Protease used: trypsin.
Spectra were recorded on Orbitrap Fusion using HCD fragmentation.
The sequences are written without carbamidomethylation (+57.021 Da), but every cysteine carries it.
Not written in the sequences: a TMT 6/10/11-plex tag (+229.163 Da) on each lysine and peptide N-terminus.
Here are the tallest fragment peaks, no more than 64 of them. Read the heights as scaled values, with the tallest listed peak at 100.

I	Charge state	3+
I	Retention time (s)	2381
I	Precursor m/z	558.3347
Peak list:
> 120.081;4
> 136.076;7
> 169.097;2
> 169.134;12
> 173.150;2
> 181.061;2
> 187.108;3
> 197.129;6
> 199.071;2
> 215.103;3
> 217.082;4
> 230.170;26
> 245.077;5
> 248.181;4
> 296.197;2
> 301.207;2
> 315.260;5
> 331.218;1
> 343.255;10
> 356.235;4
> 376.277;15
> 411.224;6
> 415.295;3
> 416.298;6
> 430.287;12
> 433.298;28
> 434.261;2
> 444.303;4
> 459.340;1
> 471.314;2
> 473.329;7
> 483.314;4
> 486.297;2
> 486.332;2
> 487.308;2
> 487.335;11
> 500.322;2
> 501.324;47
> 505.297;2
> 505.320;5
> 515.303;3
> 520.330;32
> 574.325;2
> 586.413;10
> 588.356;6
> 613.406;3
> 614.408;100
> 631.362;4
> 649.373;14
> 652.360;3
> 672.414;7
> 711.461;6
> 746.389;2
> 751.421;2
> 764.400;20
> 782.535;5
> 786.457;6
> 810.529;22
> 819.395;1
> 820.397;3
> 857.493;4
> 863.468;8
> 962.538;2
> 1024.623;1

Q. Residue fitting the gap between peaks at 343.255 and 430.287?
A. The gap equals 87.032 and corresponds to serine (S), which has a residue mass of 87.032.

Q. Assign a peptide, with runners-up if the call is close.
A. ISALPVVDESGK (high, 99%)

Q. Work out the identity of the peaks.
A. y1 +K at 376.277 | y2 +G at 433.298 | y3 +S at 520.330 | y4 +E at 649.373 | y5 +D at 764.400 | y6 +V at 863.468 | y7 +V at 962.538 | b1 +I at 343.255 | b2 +S at 430.287 | b3 +A at 501.324 | b4 +L at 614.408 | b5 +P at 711.461 | b6 +V at 810.529 | b8 +VD at 1024.623 | y4-H2O at 631.362 | y5-H2O at 746.389 | b3-H2O at 483.314 | a1 at 315.260 | a3 at 473.329 | a4 at 586.413 | a6 at 782.535 | int PV-CO at 169.134 | int VD-CO at 187.108 | int PV at 197.129 | int ES-H2O at 199.071 | int VD at 215.103 | int ES at 217.082 | int DE at 245.077 | int PVV at 296.197 | int PVVD at 411.224 | cleaved tag at 230.170

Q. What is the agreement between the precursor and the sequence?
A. Using the theoretical m/z of 558.3344, one obtains an error of +0.6 ppm.

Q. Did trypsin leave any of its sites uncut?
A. No.

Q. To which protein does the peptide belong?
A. Protein kinase AMP-activated non-catalytic subunit gamma 2 (Prkag2, A0A140UHX4), residues 455 to 466.